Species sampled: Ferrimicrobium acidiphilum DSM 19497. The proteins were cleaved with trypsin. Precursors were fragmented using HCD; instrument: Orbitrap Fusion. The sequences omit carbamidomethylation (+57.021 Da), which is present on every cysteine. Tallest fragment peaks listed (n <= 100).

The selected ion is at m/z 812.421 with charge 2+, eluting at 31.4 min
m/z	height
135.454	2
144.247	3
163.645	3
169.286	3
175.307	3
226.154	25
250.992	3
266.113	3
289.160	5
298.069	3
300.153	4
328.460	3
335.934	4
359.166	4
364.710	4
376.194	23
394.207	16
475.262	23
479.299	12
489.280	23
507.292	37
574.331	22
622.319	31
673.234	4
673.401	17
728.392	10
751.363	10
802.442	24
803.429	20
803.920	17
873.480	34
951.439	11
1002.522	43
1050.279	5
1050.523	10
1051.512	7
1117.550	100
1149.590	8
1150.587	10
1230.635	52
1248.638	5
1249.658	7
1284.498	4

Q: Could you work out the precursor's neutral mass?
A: From (m/z − 1.00728) × 2 we get 1622.827 Da.

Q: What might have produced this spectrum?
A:
1. (pyro)-QGPKLDEAEVVVSGGR (0.99)

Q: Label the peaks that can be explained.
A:
* 289.16 = y3
* 376.19 = y4
* 475.26 = y5
* 574.33 = y6
* 673.40 = y7
* 802.44 = y8
* 873.48 = y9
* 1002.52 = y10
* 1117.55 = y11
* 1230.64 = y12
* 728.39 = y14++
* 266.11 = b3
* 394.21 = b4
* 507.29 = b5
* 622.32 = b6
* 751.36 = b7
* 951.44 = b9
* 1149.59 = b11
* 1248.64 = b12
* 359.17 = y4-NH3
* 489.28 = b5-H2O
* 479.30 = a5
* 226.15 = internal PK
* 300.15 = internal AEV
* 1150.59 = b11 M+1

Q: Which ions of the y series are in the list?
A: y3, y4, y5, y6, y7, y8, y9, y10, y11, y12 and y14.